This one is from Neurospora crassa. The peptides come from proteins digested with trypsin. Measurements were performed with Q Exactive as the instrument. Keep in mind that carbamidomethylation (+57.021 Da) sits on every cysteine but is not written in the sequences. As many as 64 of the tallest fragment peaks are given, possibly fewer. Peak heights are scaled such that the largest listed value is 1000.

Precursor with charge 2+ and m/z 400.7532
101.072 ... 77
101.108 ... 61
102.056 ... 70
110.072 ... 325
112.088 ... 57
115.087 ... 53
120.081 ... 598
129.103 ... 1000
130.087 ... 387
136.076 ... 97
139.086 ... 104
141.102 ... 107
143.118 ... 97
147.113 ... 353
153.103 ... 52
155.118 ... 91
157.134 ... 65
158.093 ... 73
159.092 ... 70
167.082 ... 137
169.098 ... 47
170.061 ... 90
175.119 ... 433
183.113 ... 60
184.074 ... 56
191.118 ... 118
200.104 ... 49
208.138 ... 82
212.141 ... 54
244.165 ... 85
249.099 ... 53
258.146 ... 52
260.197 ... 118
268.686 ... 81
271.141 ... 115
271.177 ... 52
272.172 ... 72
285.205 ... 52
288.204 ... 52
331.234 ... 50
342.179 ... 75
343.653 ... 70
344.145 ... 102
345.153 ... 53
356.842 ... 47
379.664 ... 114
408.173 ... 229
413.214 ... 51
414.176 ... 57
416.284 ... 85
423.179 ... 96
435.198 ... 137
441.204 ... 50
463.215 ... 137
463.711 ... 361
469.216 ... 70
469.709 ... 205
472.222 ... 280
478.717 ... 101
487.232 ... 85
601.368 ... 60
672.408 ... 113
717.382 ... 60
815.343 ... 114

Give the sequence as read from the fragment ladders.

The precursor, m/z 400.7532 with charge state 2+, has neutral mass 799.492 Da.

y series, read from the C-terminus, beginning at water plus a proton (19.018):
y1 147.113: +128.095 = K
y2 260.197: +113.084 = L/I
y3 331.234: +71.037 = A
y(n) 601.368: +270.134 = a gap, perhaps N + R
y(n) 672.408: +71.040 = A
Interval from the last y ion to the full peptide (MH+): 128.09 = K

That gives KA[270.134]ALK; these steps do not settle the rest. Leu and Ile weigh the same, so both are written L.

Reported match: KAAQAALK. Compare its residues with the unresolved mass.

270.134: AQA, 270.133 by calculation
Peptide mass: 799.492 Da (calculated).

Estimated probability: 99%
Fragment matches: 101.072 is immonium Q, 101.108 is a1, 129.103 is y1-H2O, 130.087 is y1-NH3, 147.113 is y1, 183.113 is b2-NH3, 191.118 is b4-H2O++, 260.197 is y2, 271.177 is b3, 331.234 is y3, 601.368 is y6, 672.408 is y7